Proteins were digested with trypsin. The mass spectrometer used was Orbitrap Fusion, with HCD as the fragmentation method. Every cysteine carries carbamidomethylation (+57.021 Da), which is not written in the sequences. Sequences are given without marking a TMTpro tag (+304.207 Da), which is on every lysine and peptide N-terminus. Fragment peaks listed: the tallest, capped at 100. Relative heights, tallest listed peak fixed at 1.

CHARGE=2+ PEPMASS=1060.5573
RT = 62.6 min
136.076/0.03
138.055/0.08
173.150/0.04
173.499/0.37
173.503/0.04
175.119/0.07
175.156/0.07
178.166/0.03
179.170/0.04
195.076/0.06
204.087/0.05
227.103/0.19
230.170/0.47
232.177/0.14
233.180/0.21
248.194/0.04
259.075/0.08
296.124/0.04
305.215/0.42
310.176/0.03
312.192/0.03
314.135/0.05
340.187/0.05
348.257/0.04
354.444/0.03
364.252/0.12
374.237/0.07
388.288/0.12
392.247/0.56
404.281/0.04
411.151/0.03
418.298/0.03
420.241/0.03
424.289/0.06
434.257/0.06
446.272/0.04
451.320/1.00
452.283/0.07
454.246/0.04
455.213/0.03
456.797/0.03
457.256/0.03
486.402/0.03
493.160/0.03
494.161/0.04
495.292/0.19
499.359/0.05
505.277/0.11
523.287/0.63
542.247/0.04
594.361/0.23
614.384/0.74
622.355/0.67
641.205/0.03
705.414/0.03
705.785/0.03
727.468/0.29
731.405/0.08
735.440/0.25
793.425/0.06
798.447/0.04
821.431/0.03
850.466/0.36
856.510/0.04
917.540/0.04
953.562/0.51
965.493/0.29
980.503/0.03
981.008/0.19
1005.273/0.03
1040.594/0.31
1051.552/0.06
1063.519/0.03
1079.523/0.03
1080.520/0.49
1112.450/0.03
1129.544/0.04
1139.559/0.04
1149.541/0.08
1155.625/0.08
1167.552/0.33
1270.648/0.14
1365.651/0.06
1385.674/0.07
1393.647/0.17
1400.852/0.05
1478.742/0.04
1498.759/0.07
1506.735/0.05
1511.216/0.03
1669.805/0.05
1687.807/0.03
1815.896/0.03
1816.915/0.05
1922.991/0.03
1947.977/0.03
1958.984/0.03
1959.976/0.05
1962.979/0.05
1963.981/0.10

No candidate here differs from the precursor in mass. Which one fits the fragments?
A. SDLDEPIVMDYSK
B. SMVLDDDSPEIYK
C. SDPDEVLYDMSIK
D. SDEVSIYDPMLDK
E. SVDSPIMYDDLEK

B: SMVLDDDSPEIYK. How many b and y ions does each candidate match? 3 for A, 21 for B, 3 for C, 3 for D and 3 for E.

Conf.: 0.99
Peaks accounted for:
y1: 451.320
y2: 614.384
y3: 727.468
y4: 856.510
y5: 953.562
y6: 1040.594
y7: 1155.625
y8: 1270.648
y9: 1385.674
y10: 1498.759
b1: 392.247
b2: 523.287
b3: 622.355
b4: 735.440
b5: 850.466
b6: 965.493
b7: 1080.520
b8: 1167.552
b10: 1393.647
b11: 1506.735
b12: 1669.805
b2-H2O: 505.277
b8-H2O: 1149.541
a1: 364.252
a2: 495.292
a3: 594.361
a8: 1139.559
a10: 1365.651
a11: 1478.742
parent-H2O 2+: 1051.552
int PE: 227.103
int SPE-H2O: 296.124
int SPE: 314.135
int PEI: 340.187
Y immonium: 136.076
intact tag: 305.215